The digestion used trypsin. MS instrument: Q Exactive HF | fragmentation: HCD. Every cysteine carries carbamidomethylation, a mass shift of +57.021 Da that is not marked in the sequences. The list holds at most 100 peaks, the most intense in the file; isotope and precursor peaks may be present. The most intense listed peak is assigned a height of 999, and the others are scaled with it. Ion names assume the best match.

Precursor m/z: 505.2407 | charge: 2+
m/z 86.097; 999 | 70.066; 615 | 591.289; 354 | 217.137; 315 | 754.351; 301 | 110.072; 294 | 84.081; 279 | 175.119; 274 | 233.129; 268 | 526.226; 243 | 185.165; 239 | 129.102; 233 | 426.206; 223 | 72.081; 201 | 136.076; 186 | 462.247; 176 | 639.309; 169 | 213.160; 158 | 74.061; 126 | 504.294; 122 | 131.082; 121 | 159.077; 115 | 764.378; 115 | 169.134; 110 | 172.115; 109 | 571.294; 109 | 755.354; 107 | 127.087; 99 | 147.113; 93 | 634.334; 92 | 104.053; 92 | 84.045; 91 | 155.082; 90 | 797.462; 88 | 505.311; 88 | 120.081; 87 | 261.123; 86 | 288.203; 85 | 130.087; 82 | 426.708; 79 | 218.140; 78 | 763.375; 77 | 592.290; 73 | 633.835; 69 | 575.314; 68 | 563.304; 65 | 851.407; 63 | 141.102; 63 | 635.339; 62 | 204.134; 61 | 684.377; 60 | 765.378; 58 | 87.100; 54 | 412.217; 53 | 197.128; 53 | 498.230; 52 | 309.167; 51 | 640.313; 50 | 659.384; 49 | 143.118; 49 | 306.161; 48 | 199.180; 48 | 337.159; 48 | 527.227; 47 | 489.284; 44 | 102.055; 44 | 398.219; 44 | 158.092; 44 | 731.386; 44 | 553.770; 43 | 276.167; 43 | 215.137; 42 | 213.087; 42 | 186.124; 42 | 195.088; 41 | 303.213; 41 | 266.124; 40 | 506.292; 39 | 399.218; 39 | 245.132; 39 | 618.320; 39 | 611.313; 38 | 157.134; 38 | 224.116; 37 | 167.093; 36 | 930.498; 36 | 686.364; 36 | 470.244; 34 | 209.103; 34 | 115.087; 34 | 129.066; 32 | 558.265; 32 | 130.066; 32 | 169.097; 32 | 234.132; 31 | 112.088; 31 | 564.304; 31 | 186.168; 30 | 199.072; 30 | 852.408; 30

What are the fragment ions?
70.066 immonium P, 74.061 a1, 84.045 immonium E-H2O, 102.055 immonium E, 112.088 immonium R-NH3, 131.082 a2, 136.076 immonium Y, 158.092 y1-NH3, 159.077 b2, 175.119 y1, 276.167 y2, 426.206 y6^2+, 426.708 y6^2+ M+1, 462.247 y3, 591.289 y4, 592.290 y4 M+1, 754.351 y5, 755.354 y5 M+1, 851.407 y6, 852.408 y6 M+1

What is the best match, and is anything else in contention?
1. TGPYEWTR (prob. 99%)